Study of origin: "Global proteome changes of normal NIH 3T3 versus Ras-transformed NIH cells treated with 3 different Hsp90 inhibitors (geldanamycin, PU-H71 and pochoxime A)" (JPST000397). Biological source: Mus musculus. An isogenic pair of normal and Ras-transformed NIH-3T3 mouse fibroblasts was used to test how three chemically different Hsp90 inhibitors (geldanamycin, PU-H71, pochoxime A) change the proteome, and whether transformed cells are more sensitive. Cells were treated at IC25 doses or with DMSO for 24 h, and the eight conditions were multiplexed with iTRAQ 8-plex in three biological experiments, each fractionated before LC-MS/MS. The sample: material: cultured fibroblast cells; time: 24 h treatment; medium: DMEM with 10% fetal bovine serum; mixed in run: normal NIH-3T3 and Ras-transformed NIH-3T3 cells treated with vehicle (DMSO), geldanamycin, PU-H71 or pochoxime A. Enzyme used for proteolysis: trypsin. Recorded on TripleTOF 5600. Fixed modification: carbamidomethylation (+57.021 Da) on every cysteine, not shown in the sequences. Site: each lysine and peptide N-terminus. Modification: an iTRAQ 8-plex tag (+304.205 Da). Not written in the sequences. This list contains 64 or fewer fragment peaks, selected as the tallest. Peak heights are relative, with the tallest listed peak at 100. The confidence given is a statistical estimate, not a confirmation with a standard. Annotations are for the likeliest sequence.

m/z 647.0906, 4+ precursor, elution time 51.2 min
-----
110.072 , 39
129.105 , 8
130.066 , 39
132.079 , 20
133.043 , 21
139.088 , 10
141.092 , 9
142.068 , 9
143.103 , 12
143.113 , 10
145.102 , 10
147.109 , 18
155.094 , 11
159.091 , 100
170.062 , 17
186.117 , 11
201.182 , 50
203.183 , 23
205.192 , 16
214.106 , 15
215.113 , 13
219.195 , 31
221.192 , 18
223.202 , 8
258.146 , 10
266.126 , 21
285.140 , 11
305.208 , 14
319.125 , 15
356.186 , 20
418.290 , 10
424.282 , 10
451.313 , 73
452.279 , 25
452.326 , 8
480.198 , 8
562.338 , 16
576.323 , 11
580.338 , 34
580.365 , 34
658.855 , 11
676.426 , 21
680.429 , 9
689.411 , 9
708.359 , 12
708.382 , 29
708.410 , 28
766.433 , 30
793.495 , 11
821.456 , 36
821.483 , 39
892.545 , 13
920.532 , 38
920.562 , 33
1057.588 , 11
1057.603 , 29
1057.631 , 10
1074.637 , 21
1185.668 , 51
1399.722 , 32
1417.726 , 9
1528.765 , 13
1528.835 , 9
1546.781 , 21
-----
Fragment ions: 451.313 y1 +K, 580.365 y2 +E, 766.433 y3 +W, 1528.765 y9, 452.279 b1 +F, 580.338 b2 +Q, 708.410 b3 +Q, 821.483 b4 +L, 920.562 b5 +V, 1057.603 b6 +H, 1185.668 b7 +Q, 658.855 b8^2+ +M, 1546.781 b10 +TE, 562.338 b2-H2O, 1399.722 b9-H2O, 424.282 a1, 266.126 int HQ, 110.072 immonium H, 133.043 immonium C(cam), 159.091 immonium W
Possible sequences:
1. FQQLVHQMTELCWEK (99%)
Chemical formula: C102[13C]14H181N29[15N]2O31S2
Precursor mass error: -2.3 ppm
Share of listed intensity explained: 48%
Backbone bonds with an ion: 12 of 14
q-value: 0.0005
Source protein: Mitochondrial import inner membrane translocase subunit Tim8 A (Timm8a1, Q9WVA2)
Protein positions: 32-46
Order not shown by the fragments: T9-E10, L11-C12